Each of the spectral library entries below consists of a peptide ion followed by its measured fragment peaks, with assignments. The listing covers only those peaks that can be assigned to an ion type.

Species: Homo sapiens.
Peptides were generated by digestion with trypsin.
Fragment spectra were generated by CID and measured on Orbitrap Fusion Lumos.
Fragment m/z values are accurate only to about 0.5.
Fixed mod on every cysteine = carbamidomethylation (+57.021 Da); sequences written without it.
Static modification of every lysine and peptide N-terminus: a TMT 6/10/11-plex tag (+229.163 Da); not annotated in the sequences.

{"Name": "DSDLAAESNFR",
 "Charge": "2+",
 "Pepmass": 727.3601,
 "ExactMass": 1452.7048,
 "mass_to_charge": [345.18,432.22,505.29,523.29,547.25,652.31,660.38,703.29,705.38,718.56,731.41,794.42,802.39,907.46,908.46,931.43,1018.44,1022.48,1109.54,1132.53,1279.63],
 "height": [31,6,13,47,100,6,27,6,11,67,13,18,25,96,5,59,8,9,46,13,10],
 "ion": ["b1","b2","y4-H2O","y4","b3","y5","b4","a5","y6-H2O","precursor-H2O^2","b5","y7","b6","y8","y8 iso1","b7","b8","y9","y10","b9","b10"]}
How sure: almost certain, 99%

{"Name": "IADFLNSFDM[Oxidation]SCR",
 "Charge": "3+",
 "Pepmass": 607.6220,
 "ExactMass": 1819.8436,
 "mass_to_charge": [335.22,342.78,395.39,416.50,422.13,452.50,459.84,486.99,495.68,517.00,529.32,569.22,573.52,601.93,676.38,684.25,685.18,691.63,744.11,789.47,831.30,903.52,918.32,1015.31,1032.30,1033.29],
 "height": [12,10,44,30,24,26,36,51,33,66,17,24,9,17,73,100,57,10,11,54,34,29,21,13,14,12],
 "ion": ["y2","y5^2","b5^2","y6^2","y3","b6^2","y7^2","b7-H2O^2","b7^2","y8^2","b3","y4","y9^2","precursor-H2O^3","b4","y5","y5 iso1","b10-H2O^2","b11^2","b5","y6","b6","y7","y8-NH3","y8","y8 iso1"]}
How sure: almost certain, 99%

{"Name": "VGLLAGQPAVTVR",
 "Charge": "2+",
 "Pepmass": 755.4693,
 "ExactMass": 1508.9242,
 "mass_to_charge": [301.26,329.23,375.24,386.26,414.29,471.37,499.36,527.38,545.31,584.46,612.46,625.29,642.42,683.47,740.49,746.52,770.45,827.48,840.59,868.58,898.51,1011.57,1036.65,1124.65,1135.65,1181.72,1236.75,1317.79,1335.73],
 "height": [14,25,8,25,10,19,53,11,5,9,59,5,47,57,18,30,8,60,10,86,72,56,15,14,22,100,8,8,13],
 "ion": ["a1","b1","y3","b2","y8^2","a3","b3","y5-H2O","y5","a4","b4","y6-NH3","y6","b5","b6","precursor-H2O^2","y7","y8","a7","b7","y9","y10","b9","y11","b10","y12","b11","b12-H2O","b12"]}
How sure: almost certain, 99%

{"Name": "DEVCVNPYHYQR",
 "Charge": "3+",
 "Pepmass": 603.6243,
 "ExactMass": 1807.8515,
 "mass_to_charge": [302.31,432.47,466.25,467.22,474.28,475.24,489.51,522.49,539.04,573.30,574.27,586.25,672.64,733.33,734.30,754.29,766.32,818.35,832.34,863.38,946.37,977.37],
 "height": [21,100,32,12,28,7,33,8,11,63,23,42,23,71,35,8,15,20,33,78,48,18],
 "ion": ["y4^2","y6^2","y3","y3 iso1","b2","b2 iso1","y7^2","b7^2","y8^2","b3","b3 iso1","y4-NH3","b9^2","b4","b4 iso1","b10^2","y5","b11^2","b5","y6","b6","y7"]}
How sure: almost certain, 99%

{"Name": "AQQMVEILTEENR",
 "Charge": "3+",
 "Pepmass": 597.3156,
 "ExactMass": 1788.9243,
 "mass_to_charge": [289.14,372.21,381.20,394.29,418.18,458.76,515.29,530.26,547.19,557.34,571.83,591.31,613.37,622.41,630.23,631.21,648.30,649.32,677.96,681.41,686.99,688.37,743.30,751.42,761.36,762.30,787.38,856.39,874.38,916.41,917.43,985.43,1003.44,1029.51],
 "height": [8,5,4,25,22,33,99,4,40,10,100,8,19,50,8,9,73,8,38,5,5,17,10,10,24,6,9,6,6,31,4,6,9,11],
 "ion": ["y2","y6-H2O^2","y6^2","b5^2","y3","b6^2","b7^2","y4-NH3","y4","b3","b8^2","precursor-H2O^3","b9-H2O^2","b9^2","y5-H2O","y5-NH3","y5","y5 iso1","b10-H2O^2","y11^2","b10^2","b4","y6-H2O","b11^2","y6","y6 iso1","b5","y7-H2O","y7","b6","b6 iso1","y8-H2O","y8","b7"]}
How sure: almost certain, 99%